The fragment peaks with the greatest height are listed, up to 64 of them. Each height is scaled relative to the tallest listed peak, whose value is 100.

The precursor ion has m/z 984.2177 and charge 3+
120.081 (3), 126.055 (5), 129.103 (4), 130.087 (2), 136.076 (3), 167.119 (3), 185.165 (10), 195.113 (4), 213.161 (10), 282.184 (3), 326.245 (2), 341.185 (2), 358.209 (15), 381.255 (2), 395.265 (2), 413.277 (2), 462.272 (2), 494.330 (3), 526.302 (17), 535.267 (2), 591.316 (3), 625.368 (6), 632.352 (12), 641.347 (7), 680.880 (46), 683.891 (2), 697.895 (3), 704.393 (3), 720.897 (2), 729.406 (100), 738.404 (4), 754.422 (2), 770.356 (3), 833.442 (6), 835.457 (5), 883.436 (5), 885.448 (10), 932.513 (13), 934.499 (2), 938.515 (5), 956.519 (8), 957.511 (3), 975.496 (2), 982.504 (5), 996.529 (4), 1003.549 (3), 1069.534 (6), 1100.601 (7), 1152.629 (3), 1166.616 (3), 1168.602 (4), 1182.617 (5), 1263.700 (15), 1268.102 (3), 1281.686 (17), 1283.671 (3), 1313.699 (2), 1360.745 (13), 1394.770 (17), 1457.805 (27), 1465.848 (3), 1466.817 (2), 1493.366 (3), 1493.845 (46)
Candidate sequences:
- LVLSVGYSHPVEIVPPPGLEIEVPAPNK (prob. 99%)
PTMs: none
Theoretical neutral mass: 2949.6215 Da
Bonds covered: 12 of 27
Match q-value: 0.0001
Neutral mass: 2949.631 Da
Annotation:
358.21  y3
526.30  y5
625.37  y6
1263.70  y12
632.35  y12++
1360.75  y13
680.88  y13++
1457.81  y14
729.41  y14++
213.16  b2
326.25  b3
413.28  b4
956.52  b9
1281.69  b12
641.35  b12++
1394.77  b13
697.90  b13++
1493.85  b14
129.10  y1-H2O
130.09  y1-NH3
341.19  y3-NH3
720.90  y14-NH3++
395.27  b4-H2O
494.33  b5-H2O
938.52  b9-H2O
185.17  a2
1465.85  a14
167.12  internal PP-CO
195.11  internal PP
462.27  internal PPPGL
591.32  internal PPPGLE
136.08  immonium Y

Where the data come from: Organism of origin: Desulfofundulus sp. TPOSR. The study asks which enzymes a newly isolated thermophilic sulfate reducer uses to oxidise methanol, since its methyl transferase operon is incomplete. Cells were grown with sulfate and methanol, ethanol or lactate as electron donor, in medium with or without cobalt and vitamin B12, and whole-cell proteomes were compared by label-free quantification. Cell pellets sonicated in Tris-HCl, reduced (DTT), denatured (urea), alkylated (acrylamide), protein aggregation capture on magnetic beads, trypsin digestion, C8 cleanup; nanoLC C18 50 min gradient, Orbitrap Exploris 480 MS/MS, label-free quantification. Experimental condition: strain: TPOSR (DSM 110707); genome: GCF_011393055.1; material: cells; treatment: lactate (20 mM) as electron donor; time: mid-exponential phase. The proteins were cleaved with trypsin. Fragmentation: HCD; instrument: Orbitrap Exploris 480.